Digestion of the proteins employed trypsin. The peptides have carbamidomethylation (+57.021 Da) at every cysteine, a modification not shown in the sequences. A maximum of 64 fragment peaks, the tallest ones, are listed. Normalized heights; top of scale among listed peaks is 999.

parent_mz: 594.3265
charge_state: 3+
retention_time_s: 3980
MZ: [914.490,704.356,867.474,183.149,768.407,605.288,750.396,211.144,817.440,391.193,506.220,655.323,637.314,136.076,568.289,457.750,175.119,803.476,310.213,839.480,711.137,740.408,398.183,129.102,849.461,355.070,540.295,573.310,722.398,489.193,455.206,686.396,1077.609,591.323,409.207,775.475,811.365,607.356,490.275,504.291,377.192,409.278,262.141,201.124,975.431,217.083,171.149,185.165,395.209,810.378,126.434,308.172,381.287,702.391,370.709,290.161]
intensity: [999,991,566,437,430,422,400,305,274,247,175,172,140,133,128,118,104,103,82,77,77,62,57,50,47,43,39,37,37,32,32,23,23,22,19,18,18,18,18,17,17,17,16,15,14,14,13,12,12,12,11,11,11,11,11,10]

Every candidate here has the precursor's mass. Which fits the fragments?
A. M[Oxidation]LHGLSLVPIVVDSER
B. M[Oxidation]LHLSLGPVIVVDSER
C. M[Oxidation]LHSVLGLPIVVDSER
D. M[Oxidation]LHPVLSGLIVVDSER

Option A, M[Oxidation]LHGLSLVPIVVDSER.

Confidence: 99%
Marked peaks:
- 175.12: y1
- 391.19: y3
- 506.22: y4
- 605.29: y5
- 704.36: y6
- 817.44: y7
- 914.49: y8
- 457.75: y8^2+
- 398.18: b3
- 455.21: b4
- 568.29: b5
- 655.32: b6
- 768.41: b7
- 867.47: b8
- 1077.61: b10
- 489.19: y4-NH3
- 504.29: b5-CH4SO
- 591.32: b6-CH4SO
- 637.31: b6-H2O
- 750.40: b7-H2O
- 803.48: b8-CH4SO
- 849.46: b8-H2O
- 540.30: a5
- 740.41: a7
- 839.48: a8
- 183.15: int(PI-CO)
- 201.12: int(LS)
- 211.14: int(PI)
- 217.08: int(SE)
- 308.17: int(LHG)
- 310.21: int(LVP)
- 409.28: int(VPIV)